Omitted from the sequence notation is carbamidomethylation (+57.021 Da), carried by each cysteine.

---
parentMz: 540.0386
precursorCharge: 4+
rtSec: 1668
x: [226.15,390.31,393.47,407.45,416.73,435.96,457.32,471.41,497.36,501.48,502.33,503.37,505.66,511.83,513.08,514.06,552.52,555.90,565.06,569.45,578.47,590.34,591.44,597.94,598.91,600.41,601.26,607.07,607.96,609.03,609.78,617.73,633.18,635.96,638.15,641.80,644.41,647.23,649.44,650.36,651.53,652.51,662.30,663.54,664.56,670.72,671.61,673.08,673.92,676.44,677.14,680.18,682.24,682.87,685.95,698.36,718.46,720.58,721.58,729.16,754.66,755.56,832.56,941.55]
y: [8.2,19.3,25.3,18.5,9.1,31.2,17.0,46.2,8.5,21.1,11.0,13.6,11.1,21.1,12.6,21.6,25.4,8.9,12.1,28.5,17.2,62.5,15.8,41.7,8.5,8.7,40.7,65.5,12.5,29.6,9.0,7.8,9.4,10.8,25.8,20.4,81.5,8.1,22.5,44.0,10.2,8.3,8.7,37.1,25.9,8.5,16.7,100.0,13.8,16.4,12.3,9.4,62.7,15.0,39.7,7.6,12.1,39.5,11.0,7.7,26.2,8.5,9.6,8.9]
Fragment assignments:
- y4, 390.31
- y6 +AE, 590.34
- y7 +K, 718.46
- y8 +N, 832.56
- y11++ +TGL, 552.52
- y12++ +L, 609.03
- y13++ +A, 644.41
- y14++ +G, 673.08
- y15++ +Y, 754.66
- y17+++ +RH, 601.26
- y19+++ +NE, 682.24
- b5, 650.36
- b6++ +Y, 407.45
- b7++ +G, 435.96
- b8 +A, 941.55
- b8++, 471.41
- b10++ +LT, 578.47
- b11++ +G, 607.07
- b12++ +L, 663.54
- b13++ +N, 720.58
- b11-H2O++, 597.94
- b17-H2O+++, 617.73
- y6 M+1, 591.44
- b5 M+1, 651.53
Rank 1: LNERHYGALTGLNKAETAAK
Conf.: confident
Chemical formula: C93H153N29O30
Monoisotopic mass: 2156.1338 Da
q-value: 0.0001
Species: Gallus gallus
Observed mass: 2156.125 Da

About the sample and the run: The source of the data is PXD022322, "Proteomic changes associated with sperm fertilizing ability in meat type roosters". Organism: Gallus gallus. Sample details: material: spermatozoa. Protein cleavage by trypsin. What were the spectra measured on? LTQ Orbitrap Velos. The fragment scans are low resolution (about ±0.5 m/z).